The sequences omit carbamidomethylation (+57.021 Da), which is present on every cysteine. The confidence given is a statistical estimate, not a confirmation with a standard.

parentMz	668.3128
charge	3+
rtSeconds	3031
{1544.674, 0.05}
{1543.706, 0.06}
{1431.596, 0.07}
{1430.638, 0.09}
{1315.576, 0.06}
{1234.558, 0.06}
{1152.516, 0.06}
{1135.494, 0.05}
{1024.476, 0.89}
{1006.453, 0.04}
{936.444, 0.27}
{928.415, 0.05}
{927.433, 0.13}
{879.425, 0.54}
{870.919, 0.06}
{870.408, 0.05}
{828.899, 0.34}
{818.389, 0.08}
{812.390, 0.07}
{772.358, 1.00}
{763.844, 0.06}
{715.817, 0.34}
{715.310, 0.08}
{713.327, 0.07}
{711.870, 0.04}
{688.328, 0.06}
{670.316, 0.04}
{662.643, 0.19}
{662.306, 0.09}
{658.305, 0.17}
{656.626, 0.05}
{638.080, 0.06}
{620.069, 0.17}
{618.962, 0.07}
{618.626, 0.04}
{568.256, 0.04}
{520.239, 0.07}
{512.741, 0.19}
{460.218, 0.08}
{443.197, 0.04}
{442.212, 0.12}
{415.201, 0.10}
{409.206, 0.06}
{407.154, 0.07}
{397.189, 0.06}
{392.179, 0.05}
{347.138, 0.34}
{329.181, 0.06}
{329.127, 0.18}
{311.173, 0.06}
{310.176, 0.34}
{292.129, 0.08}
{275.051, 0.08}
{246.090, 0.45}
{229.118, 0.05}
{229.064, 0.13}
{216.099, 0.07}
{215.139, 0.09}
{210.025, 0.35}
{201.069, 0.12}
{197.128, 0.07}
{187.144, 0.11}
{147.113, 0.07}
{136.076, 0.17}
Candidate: MNTIIDYQPDVCKDYK (confidence 99%)
Elemental formula: C87H135N21O29S2
Bond coverage: 11 of 15
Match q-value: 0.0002
Precursor neutral mass: 2001.917 Da
Order not fixed by the main ion series: Y7-Q8, P9-D10, C12-D14
Peak assignments: 147.113 y1; 310.176 y2; 713.327 y5; 812.390 y6; 1024.476 y8; 512.741 y8++; 658.305 y10++; 715.817 y11++; 1543.706 y12; 772.358 y12++; 828.899 y13++; 879.425 y14++; 936.444 y15++; 246.090 b2; 347.138 b3; 460.218 b4; 688.328 b6; 568.256 y9-NH3++; 763.844 y12-NH3++; 229.064 b2-NH3; 329.127 b3-H2O; 442.212 b4-H2O; 443.197 b4-NH3; 670.316 b6-H2O; 662.306 prec-H2O+++; 662.643 prec-NH3+++; 187.144 int TI-CO; 197.128 int TI-H2O; 215.139 int TI; 216.099 int NT; 229.118 int ID; 292.129 int YQ; 311.173 int NTI-H2O; 329.181 int NTI; 392.179 int IDY; 407.154 int DYQ; 520.239 int IDYQ; 715.310 int PDVCKD; 136.076 imm Y

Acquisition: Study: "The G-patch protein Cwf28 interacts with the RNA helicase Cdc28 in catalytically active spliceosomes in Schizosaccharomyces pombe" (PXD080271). Sample organism: Schizosaccharomyces pombe. Experimental condition: strain: h- cwf28-TAP::KanMX4; genotype: Cwf28 C-terminally TAP-tagged; material: tandem affinity purification eluate from cells; treatment: bait: Cwf28-TAP; medium: YE + 5S, 32 °C; extract: tandem affinity purification, tryptic digest. Digestion was done with trypsin. Instrument: LTQ Orbitrap Elite; fragmentation: HCD.